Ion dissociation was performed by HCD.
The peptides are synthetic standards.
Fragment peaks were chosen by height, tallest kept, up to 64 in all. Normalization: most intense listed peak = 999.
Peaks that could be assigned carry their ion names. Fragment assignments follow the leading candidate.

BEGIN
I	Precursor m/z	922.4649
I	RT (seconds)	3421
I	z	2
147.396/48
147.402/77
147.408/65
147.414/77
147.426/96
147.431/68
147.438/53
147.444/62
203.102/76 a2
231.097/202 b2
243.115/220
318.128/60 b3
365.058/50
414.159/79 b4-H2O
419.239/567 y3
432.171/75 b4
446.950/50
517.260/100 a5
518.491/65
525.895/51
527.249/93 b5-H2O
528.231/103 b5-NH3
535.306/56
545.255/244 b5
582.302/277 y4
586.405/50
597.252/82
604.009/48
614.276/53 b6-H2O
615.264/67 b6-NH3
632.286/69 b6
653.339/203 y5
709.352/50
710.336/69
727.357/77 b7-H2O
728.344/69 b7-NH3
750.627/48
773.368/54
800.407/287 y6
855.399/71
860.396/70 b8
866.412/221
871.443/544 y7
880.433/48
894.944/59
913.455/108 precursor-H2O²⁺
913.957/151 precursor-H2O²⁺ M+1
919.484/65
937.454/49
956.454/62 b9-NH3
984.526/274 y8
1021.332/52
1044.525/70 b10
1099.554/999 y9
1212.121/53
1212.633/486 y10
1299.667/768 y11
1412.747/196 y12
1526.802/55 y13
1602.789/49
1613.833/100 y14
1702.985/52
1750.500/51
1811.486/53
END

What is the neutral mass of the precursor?
Neutral mass: 1842.915 Da; formula: (m/z − 1.00728) × 2.

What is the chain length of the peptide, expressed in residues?
It has 16 residues.

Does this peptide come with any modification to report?
None.

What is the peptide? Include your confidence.
TESNLSIDIAFAYPFR
Match probability: 99%